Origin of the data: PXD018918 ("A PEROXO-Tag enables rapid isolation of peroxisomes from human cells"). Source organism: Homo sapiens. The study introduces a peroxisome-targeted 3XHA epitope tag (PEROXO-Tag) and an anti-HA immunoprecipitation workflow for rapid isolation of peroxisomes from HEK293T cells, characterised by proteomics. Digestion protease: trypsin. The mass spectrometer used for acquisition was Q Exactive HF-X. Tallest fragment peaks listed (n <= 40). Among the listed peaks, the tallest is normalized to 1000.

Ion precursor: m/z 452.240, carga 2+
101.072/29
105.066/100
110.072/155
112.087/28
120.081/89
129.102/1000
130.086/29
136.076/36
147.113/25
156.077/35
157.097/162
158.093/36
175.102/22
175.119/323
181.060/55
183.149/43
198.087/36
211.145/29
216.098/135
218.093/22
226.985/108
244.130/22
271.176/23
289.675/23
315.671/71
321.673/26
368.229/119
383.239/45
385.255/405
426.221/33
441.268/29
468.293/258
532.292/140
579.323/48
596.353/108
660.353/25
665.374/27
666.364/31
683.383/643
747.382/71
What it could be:
1. GVSQM(ox)PLR	confident
Monoisotopic mass: 902.4644 Da | Share of listed intensity explained: 78% | Observed mass: 902.465 Da | Residues the ladder does not order: G1-V2, P6-L7
Peak assignments: 129.102 = a2, 683.383 = y6-CH4SO, 385.255 = y3, 175.119 = y1, 468.293 = y4-CH4SO, 157.097 = b2, 532.292 = y4, 216.098 = int. SQ, 368.229 = y3-NH3, 596.353 = y5-CH4SO, 747.382 = y6, 183.149 = int. PL-CO, 198.087 = int. SQ-H2O, 158.093 = y1-NH3, 211.145 = int. PL, 101.072 = immonium Q, 112.087 = immonium R-NH3, 660.353 = y5, 271.176 = y2-NH3, 244.130 = b3